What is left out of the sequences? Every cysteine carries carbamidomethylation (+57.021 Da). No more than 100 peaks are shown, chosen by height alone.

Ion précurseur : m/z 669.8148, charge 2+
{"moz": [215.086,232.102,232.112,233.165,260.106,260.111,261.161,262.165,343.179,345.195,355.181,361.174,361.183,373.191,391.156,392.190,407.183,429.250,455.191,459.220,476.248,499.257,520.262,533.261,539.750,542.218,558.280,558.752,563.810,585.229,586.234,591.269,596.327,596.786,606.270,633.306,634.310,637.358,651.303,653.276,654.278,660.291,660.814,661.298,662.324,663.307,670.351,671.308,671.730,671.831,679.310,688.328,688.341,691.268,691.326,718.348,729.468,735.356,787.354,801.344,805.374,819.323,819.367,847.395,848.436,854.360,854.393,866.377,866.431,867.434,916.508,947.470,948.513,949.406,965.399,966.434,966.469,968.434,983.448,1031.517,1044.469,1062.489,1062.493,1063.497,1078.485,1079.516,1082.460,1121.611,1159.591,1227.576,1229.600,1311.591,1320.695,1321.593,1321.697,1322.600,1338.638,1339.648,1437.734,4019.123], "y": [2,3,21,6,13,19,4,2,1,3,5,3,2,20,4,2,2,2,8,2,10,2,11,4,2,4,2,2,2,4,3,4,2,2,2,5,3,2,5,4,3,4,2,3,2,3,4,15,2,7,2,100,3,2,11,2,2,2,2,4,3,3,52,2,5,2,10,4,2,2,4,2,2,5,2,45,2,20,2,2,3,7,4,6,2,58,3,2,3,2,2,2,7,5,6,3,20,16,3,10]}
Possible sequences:
1. CVIFMPDNQSK	99%
Elemental formula: C57H91N15O18S2 | Calculated monoisotopic mass: 1337.6108 Da | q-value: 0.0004 | Precursor neutral mass: 1337.615 Da | Order taken from the database: C1-V2, N8-K11
Peaks accounted for:
a(2) 232.112
int IF-CO 233.165
b(2) 260.106
int IF 261.161
a(3) 345.195
b(3)-H2O 355.181
b(3) 373.191
int PDNQ 455.191
y(4)-NH3 459.220
y(4) 476.248
b(4) 520.262
int PDNQS 542.218
y(5) 591.269
b(5) 651.303
precursor-H2O^2+ 660.814
y(6) 688.328
y(7)-H2O 801.344
y(7) 819.367
y(8)-NH3 949.406
y(8) 966.434
y(9)-NH3 1062.493
y(9) 1079.516

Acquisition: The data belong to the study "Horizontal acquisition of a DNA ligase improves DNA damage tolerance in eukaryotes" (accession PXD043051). The sample is from Adineta vaga. Bdelloid rotifer Adineta vaga was exposed to X-ray radiation and its soluble proteome was compared with non-irradiated animals at several times after irradiation. The aim was to find proteins induced by ionizing radiation, such as a horizontally acquired DNA ligase. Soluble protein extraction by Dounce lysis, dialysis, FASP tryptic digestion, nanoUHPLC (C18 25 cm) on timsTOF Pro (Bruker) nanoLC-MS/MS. Sample details: material: whole animal soluble protein extract. Proteins were digested with trypsin. The spectra were recorded on timsTOF Pro.